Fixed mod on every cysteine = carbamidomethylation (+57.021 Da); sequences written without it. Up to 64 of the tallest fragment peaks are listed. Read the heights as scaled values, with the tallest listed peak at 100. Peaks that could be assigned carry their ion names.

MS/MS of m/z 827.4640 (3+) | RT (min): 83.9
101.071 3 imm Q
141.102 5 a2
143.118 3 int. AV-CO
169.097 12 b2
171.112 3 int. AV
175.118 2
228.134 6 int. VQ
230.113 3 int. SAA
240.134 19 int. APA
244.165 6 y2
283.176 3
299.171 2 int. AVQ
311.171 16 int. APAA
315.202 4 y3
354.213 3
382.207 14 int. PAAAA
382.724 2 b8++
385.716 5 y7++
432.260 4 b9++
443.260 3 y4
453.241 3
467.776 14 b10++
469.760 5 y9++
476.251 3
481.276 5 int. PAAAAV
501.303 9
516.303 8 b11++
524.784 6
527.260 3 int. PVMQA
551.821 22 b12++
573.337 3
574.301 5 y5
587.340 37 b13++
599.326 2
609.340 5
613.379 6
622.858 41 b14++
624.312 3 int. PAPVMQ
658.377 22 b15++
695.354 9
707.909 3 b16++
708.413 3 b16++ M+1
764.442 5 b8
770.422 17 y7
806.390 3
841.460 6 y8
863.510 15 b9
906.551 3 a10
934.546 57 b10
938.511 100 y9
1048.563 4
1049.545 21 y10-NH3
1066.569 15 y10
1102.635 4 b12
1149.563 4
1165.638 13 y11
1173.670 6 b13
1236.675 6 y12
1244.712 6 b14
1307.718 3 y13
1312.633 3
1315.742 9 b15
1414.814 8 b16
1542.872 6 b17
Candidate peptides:
- PAIRPSAAVAPAAAAVQPAPVMQAPK (99%)
Mods: none; Elemental formula: C111H186N32O30S; Mass error: -1.3 ppm; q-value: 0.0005

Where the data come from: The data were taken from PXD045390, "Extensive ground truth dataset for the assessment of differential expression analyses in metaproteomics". Proteins were subjected to digestion with trypsin. Spectra were acquired by HCD fragmentation; the instrument was Orbitrap Exploris 480.